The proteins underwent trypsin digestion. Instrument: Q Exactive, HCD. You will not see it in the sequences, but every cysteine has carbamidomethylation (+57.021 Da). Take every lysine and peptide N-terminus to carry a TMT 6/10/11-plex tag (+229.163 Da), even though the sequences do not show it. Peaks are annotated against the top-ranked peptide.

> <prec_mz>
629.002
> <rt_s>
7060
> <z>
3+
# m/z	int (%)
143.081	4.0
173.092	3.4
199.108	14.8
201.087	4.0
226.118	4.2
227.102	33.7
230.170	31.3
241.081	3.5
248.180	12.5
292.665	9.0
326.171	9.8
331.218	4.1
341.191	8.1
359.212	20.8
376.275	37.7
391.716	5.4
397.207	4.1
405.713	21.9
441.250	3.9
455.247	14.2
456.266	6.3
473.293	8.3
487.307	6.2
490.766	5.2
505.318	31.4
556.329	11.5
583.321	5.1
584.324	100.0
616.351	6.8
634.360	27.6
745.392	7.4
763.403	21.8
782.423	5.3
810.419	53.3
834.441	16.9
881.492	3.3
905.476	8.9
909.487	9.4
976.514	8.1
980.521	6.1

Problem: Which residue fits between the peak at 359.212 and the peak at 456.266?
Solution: Peak-to-peak difference 97.054; matches proline (P), residue mass 97.053.

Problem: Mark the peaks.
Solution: y(1) +K at 376.275, y(2) +E at 505.318, y(3) +E at 634.360, y(4) +E at 763.403, y(5) +A at 834.441, y(6) +A at 905.476, y(7) +A at 976.514, b(1) +E at 359.212, b(2) +P at 456.266, b(3) +Q at 584.324, b(5) +PE at 810.419, b(6) +V at 909.487, b(7) +A at 980.521, y(2)-H2O at 487.307, y(3)-H2O at 616.351, y(4)-H2O at 745.392, a(1) at 331.218, a(3) at 556.329, a(5) at 782.423, a(6) at 881.492, internal AA at 143.081, internal AE-CO at 173.092, internal PE-CO at 199.108, internal AE at 201.087, internal PQ at 226.118, internal PE at 227.102, internal PEV at 326.171, internal PEVA at 397.207, cleaved tag at 230.170

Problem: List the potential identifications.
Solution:
* EPQPEVAAAEEEK (99%)

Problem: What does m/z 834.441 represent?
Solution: It is y(5) at m/z 834.441: the last 5 residues (AEEEK), charge 1+.